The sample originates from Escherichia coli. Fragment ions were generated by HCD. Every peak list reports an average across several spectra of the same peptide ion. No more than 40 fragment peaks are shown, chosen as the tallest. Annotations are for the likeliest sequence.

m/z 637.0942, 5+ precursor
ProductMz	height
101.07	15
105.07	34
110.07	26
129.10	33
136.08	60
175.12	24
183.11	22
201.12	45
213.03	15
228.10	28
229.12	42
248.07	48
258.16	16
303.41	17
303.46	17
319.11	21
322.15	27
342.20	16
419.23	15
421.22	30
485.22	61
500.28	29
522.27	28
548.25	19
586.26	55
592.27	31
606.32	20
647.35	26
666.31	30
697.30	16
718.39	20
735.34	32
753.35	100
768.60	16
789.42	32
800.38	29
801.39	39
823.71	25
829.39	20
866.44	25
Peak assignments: 175.12 -> y1 +R, 322.15 -> y2 +M[Oxidation], 485.22 -> y3 +Y, 586.26 -> y4 +T, 229.12 -> b2 +LD, 342.20 -> b3 +L, 606.32 -> b11^2, 258.16 -> y2-CH4SO, 421.22 -> y3-CH4SO, 522.27 -> y4-CH4SO, 697.30 -> y5-NH3, 201.12 -> a2, 101.07 -> imm. Q, 110.07 -> imm. H, 136.08 -> imm. Y
Candidate: LDLYGKVDGLHYFSDN[Deamidated]KDVDGDQTYM[Oxidation]R
Certainty: probable
Source protein: Outer membrane porin C (ompC, P06996) | Species: Escherichia coli